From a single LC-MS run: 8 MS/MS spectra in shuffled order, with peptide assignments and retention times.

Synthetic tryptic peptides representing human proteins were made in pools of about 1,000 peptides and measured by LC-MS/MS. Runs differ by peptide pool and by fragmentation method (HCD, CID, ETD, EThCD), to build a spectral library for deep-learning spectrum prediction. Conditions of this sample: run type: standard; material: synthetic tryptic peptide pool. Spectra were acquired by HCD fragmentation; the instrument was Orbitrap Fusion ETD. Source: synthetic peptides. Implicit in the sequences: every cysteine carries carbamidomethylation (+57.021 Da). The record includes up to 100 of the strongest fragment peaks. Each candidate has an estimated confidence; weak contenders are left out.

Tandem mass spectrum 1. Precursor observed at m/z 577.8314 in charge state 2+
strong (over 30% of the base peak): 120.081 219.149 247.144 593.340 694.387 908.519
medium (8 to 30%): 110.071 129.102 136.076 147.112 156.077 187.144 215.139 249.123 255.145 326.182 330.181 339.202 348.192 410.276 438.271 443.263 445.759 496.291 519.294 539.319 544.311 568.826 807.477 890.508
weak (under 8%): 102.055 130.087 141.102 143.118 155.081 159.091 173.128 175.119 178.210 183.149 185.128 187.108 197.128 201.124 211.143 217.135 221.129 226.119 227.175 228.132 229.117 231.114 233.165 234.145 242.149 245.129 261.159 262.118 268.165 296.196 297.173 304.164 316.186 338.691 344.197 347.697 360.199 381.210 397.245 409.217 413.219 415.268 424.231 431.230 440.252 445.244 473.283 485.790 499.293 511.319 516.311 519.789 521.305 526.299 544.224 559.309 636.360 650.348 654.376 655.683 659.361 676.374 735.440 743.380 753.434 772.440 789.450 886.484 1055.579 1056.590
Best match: VFTLTPGLAVH
Conf.: 0.99
Fragment annotation:
  156.077 y1
  255.145 y2
  326.182 y3
  496.291 y5
  593.340 y6
  297.173 y6 2+
  694.387 y7
  347.697 y7 2+
  807.477 y8
  908.519 y9
  1055.579 y10
  247.144 b2
  348.192 b3
  676.374 y7-H2O
  338.691 y7-H2O 2+
  890.508 y9-H2O
  445.759 y9-H2O 2+
  519.294 y10-H2O 2+
  330.181 b3-H2O
  443.263 b4-H2O
  544.311 b5-H2O
  219.149 a2
  568.826 parent-H2O 2+
  155.081 int(PG)
  185.128 int(LA)
  187.144 int(TL-CO)
  197.128 int(TL-H2O)
  215.139 int(TL)
  221.129 int(FT-CO)
  231.114 int(FT-H2O)
  242.149 int(GLA)
  249.123 int(FT)
  268.165 int(PGL)
  316.186 int(TLT)
  339.202 int(PGLA)
  438.271 int(PGLAV)
  110.071 H immonium
  120.081 F immonium
  519.789 y10-H2O 2+ isotope
Recorded at 42.7 min

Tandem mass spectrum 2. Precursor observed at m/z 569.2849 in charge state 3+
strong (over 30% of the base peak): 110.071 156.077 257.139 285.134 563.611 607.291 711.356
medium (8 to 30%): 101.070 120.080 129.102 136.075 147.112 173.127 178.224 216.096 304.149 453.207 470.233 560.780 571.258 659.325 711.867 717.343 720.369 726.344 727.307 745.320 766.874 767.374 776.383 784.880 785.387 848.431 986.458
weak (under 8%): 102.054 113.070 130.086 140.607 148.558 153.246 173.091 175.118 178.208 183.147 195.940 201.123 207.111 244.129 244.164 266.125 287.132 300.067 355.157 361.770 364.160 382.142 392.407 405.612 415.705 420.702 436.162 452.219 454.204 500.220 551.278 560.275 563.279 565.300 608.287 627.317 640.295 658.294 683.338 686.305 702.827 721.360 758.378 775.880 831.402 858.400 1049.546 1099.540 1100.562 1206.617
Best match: HFSQASSLQLHQSVH
Conf.: 0.99
Fragment annotation:
  156.077 y1
  470.233 y4
  607.291 y5
  304.149 y5 2+
  720.369 y6
  848.431 y7
  1206.617 y11
  711.356 y13 2+
  784.880 y14 2+
  285.134 b2
  500.220 b4
  571.258 b5
  658.294 b6
  745.320 b7
  858.400 b8
  986.458 b9
  1099.540 b10
  726.344 b13 2+
  775.880 b14 2+
  452.219 y4-H2O
  453.207 y4-NH3
  831.402 y7-NH3
  415.705 y7-H2O 2+
  659.325 y12-NH3 2+
  702.827 y13-NH3 2+
  776.383 y14-NH3 2+
  727.307 b7-H2O
  364.160 b7-H2O 2+
  420.702 b8-H2O 2+
  717.343 b13-H2O 2+
  766.874 b14-H2O 2+
  767.374 b14-NH3 2+
  257.139 a2
  563.279 parent-H2O 3+
  563.611 parent-NH3 3+
  173.127 int(SL-CO)
  201.123 int(SL)
  216.096 int(SQ)
  266.125 int(HQ)
  287.132 int(SQA)
  101.070 Q immonium
  110.071 H immonium
  120.080 F immonium
  454.204 y4-NH3 isotope
  608.287 y5 isotope
  711.867 y13 2+ isotope
  721.360 y6 isotope
  785.387 y14 2+ isotope
  1100.562 b10 isotope
Recorded at 21.7 min

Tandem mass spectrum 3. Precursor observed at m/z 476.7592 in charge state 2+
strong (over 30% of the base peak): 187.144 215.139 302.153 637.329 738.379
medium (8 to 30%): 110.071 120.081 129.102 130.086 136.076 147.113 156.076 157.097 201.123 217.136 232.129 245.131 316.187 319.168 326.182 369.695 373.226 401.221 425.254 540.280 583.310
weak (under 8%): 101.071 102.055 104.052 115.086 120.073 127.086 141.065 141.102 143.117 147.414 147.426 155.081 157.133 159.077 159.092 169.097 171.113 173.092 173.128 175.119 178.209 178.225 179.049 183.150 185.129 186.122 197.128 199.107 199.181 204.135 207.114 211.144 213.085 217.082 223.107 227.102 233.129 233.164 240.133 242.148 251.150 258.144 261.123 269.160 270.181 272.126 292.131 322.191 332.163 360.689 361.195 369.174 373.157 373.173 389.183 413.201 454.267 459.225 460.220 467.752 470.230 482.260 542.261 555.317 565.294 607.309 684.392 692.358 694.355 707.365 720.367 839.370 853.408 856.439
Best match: TITPDVGLH
Conf.: 0.99
Fragment annotation:
  156.076 y1
  269.160 y2
  326.182 y3
  425.254 y4
  540.280 y5
  637.329 y6
  319.168 y6 2+
  738.379 y7
  369.695 y7 2+
  215.139 b2
  316.187 b3
  251.150 y2-H2O
  720.367 y7-H2O
  360.689 y7-H2O 2+
  197.128 b2-H2O
  187.144 a2
  467.752 parent-H2O 2+
  129.102 int(VG-CO)
  143.117 int(GL-CO)
  157.097 int(VG)
  171.113 int(GL)
  199.107 int(TP)
  213.085 int(PD)
  270.181 int(VGL)
  272.126 int(DVG)
  369.174 int(PDVG)
  413.201 int(TPDV)
  482.260 int(PDVGL)
  110.071 H immonium
  361.195 y7-H2O 2+ isotope
Recorded at 30.0 min

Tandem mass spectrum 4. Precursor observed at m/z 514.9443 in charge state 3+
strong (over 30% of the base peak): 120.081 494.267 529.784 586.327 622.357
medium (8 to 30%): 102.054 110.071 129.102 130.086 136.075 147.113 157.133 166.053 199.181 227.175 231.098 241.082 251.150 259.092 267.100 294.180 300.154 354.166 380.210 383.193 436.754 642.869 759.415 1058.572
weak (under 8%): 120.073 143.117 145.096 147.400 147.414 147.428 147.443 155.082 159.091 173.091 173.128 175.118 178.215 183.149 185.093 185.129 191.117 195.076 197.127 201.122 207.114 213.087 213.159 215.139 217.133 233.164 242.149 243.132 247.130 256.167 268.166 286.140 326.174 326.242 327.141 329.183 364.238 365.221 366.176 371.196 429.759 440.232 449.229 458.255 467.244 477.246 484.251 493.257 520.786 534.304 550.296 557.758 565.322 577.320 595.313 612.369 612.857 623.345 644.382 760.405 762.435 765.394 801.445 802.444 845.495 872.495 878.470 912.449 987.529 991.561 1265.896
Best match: EELLADLHGTVAFK
Conf.: 0.99
Fragment annotation:
  147.113 y1
  294.180 y2
  365.221 y3
  622.357 y6
  759.415 y7
  380.210 y7 2+
  872.495 y8
  436.754 y8 2+
  987.529 y9
  494.267 y9 2+
  1058.572 y10
  529.784 y10 2+
  586.327 y11 2+
  642.869 y12 2+
  259.092 b2
  129.102 y1-H2O
  130.086 y1-NH3
  520.786 y10-H2O 2+
  577.320 y11-H2O 2+
  241.082 b2-H2O
  354.166 b3-H2O
  467.244 b4-H2O
  102.054 a1
  231.098 a2
  157.133 int(LA-CO)
  173.128 int(TV-CO)
  185.129 int(LA)
  199.181 int(LL-CO)
  201.122 int(TV)
  215.139 int(EL-CO)
  227.175 int(LL)
  243.132 int(EL)
  251.150 int(LH)
  300.154 int(LAD)
  329.183 int(GTVA)
  366.176 int(DLH)
  110.071 H immonium
  120.081 F immonium
Recorded at 40.2 min

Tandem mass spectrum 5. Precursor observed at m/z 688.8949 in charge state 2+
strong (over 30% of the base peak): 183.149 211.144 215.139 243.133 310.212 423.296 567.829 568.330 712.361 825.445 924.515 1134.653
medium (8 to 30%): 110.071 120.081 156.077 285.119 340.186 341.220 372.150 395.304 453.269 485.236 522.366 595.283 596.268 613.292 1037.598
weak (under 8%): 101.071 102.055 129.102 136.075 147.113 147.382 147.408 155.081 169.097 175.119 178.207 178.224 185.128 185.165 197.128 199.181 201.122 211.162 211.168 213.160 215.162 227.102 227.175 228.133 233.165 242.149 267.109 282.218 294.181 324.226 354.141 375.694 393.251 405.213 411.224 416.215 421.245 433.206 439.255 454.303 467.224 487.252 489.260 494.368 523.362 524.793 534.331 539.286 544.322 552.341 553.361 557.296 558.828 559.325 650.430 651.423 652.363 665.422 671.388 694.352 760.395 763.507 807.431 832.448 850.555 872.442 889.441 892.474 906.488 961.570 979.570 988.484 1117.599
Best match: LEPLVLVQLSEH
Conf.: 0.99
Fragment annotation:
  156.077 y1
  285.119 y2
  372.150 y3
  485.236 y4
  613.292 y5
  712.361 y6
  825.445 y7
  924.515 y8
  1037.598 y9
  1134.653 y10
  567.829 y10 2+
  243.133 b2
  340.186 b3
  453.269 b4
  552.341 b5
  665.422 b6
  267.109 y2-H2O
  354.141 y3-H2O
  467.224 y4-H2O
  595.283 y5-H2O
  596.268 y5-NH3
  694.352 y6-H2O
  807.431 y7-H2O
  558.828 y10-H2O 2+
  534.331 b5-H2O
  215.139 a2
  183.149 int(PL-CO)
  185.165 int(LV-CO)
  201.122 int(LS)
  211.144 int(PL)
  213.160 int(LV)
  227.102 int(EP)
  228.133 int(VQ)
  242.149 int(QL)
  310.212 int(PLV)
  341.220 int(LVQ)
  423.296 int(PLVL)
  439.255 int(EPLV)
  454.303 int(LVQL)
  522.366 int(PLVLV)
  650.430 int(PLVLVQ)
  101.071 Q immonium
  102.055 E immonium
  110.071 H immonium
  523.362 int(PLVLV) isotope
  568.330 y10 2+ isotope
  651.423 int(PLVLVQ) isotope
Recorded at 49.4 min

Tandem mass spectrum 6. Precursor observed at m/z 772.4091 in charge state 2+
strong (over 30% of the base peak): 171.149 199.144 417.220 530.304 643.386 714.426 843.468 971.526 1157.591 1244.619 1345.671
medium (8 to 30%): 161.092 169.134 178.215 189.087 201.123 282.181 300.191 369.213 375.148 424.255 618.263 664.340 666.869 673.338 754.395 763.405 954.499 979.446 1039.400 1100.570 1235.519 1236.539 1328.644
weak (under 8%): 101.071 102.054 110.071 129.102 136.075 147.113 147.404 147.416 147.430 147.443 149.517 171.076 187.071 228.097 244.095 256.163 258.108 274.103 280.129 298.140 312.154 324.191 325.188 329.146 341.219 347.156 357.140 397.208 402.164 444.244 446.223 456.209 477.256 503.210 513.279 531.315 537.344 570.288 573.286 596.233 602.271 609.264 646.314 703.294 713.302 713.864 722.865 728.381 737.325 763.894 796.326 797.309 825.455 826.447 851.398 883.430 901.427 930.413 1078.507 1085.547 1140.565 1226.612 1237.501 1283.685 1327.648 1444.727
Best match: VVTSGEQEAILRGNA
Conf.: 0.99
Fragment annotation:
  417.220 y4
  530.304 y5
  643.386 y6
  714.426 y7
  843.468 y8
  971.526 y9
  1100.570 y10
  1157.591 y11
  1244.619 y12
  1345.671 y13
  673.338 y13 2+
  1444.727 y14
  722.865 y14 2+
  199.144 b2
  300.191 b3
  444.244 b5
  573.286 b6
  901.427 b9
  1283.685 b12
  187.071 y2-NH3
  244.095 y3-NH3
  513.279 y5-NH3
  825.455 y8-H2O
  826.447 y8-NH3
  954.499 y9-NH3
  477.256 y9-H2O 2+
  1140.565 y11-NH3
  570.288 y11-H2O 2+
  1226.612 y12-H2O
  1327.648 y13-H2O
  1328.644 y13-NH3
  664.340 y13-H2O 2+
  713.864 y14-H2O 2+
  282.181 b3-H2O
  369.213 b4-H2O
  171.149 a2
  763.405 parent-H2O 2+
  763.894 parent-NH3 2+
  161.092 int(TS-CO)
  171.076 int(TS-H2O)
  189.087 int(TS)
  201.123 int(VT)
  258.108 int(EQ)
  274.103 int(SGE)
  329.146 int(QEA)
  375.148 int(TSGE)
  402.164 int(SGEQ)
  101.071 Q immonium
  102.054 E immonium
  531.315 y5 isotope
Recorded at 28.7 min

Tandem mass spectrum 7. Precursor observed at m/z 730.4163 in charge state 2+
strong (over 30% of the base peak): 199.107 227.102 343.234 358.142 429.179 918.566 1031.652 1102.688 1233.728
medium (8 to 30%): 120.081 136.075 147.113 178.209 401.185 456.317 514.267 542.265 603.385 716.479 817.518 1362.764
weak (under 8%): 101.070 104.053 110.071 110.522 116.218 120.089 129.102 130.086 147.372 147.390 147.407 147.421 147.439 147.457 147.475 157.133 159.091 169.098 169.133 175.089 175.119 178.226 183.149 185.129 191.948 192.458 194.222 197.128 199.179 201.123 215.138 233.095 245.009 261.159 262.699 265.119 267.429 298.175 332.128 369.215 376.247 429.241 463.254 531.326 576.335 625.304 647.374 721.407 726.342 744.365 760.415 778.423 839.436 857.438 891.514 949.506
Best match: PEMAITTLFLPVK
Conf.: 0.99
Fragment annotation:
  147.113 y1
  343.234 y3
  456.317 y4
  603.385 y5
  716.479 y6
  817.518 y7
  918.566 y8
  1031.652 y9
  1102.688 y10
  1233.728 y11
  1362.764 y12
  227.102 b2
  358.142 b3
  429.179 b4
  542.265 b5
  744.365 b7
  857.438 b8
  129.102 y1-H2O
  130.086 y1-NH3
  625.304 b6-H2O
  726.342 b7-H2O
  839.436 b8-H2O
  199.107 a2
  401.185 a4
  514.267 a5
  721.407 parent-H2O 2+
  157.133 int(AI-CO)
  169.133 int(PV-CO)
  185.129 int(AI)
  197.128 int(PV)
  215.138 int(IT)
  261.159 int(LF)
  332.128 int(EMA)
  463.254 int(TTLF)
  104.053 M immonium
  120.081 F immonium
Recorded at 54.5 min

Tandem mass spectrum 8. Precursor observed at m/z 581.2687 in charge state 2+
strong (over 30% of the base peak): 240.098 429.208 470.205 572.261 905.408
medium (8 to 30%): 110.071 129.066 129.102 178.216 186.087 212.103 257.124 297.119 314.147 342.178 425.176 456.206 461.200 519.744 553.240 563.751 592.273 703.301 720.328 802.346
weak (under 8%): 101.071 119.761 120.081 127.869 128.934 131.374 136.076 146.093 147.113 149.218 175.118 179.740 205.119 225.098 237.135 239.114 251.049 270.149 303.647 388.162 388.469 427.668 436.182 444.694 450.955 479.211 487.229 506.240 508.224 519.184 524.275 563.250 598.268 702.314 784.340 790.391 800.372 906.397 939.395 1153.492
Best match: QQGQQYSHVS
Conf.: 0.99
Fragment annotation:
  205.119 y2
  342.178 y3
  429.208 y4
  592.273 y5
  720.328 y6
  905.408 y8
  257.124 b2
  314.147 b3
  479.211 b8 2+
  702.314 y6-H2O
  703.301 y6-NH3
  444.694 y8-NH3 2+
  508.224 y9-H2O 2+
  239.114 b2-H2O
  240.098 b2-NH3
  297.119 b3-NH3
  425.176 b4-NH3
  553.240 b5-NH3
  802.346 b7-H2O
  939.395 b8-H2O
  470.205 b8-H2O 2+
  519.744 b9-H2O 2+
  101.071 a1
  572.261 parent-H2O 2+
  186.087 int(QG)
  225.098 int(SH)
  237.135 int(HV)
  388.162 int(YSH)
  487.229 int(YSHV)
  110.071 H immonium
  136.076 Y immonium
  906.397 y8 isotope
Recorded at 12.3 min